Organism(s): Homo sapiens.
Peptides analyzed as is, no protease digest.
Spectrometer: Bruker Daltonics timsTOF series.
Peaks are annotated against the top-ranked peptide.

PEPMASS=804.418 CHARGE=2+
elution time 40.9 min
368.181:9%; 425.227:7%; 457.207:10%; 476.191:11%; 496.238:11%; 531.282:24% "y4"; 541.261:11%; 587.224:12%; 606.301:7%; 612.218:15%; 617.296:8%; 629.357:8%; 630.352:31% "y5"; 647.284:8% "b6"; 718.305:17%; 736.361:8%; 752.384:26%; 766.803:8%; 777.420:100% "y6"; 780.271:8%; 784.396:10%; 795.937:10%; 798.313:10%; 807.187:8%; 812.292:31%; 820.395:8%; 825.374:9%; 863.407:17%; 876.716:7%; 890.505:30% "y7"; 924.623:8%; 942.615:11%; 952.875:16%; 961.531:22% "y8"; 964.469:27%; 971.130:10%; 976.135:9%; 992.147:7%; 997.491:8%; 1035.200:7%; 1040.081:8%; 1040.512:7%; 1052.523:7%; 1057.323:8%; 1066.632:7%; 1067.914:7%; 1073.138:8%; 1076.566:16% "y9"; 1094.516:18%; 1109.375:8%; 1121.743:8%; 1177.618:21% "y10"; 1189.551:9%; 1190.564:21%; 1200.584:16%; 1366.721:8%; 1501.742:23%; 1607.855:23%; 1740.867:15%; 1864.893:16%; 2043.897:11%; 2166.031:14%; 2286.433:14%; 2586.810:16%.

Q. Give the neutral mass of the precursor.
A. 1606.821 Da; that is (m/z − 1.00728) times 2.

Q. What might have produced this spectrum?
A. EISTTDAIFVQRDL
Chance of being right: 99%

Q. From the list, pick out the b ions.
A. b6.

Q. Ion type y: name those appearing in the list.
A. y4, y5, y6, y7, y8, y9 and y10.

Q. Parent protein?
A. Plasminogen activator inhibitor 1 (SERPINE1, P05121), residues 113 to 126.

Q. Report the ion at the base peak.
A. At m/z 777.420: y6, corresponding to the last 6 residues (FVQRDL), charge 1+.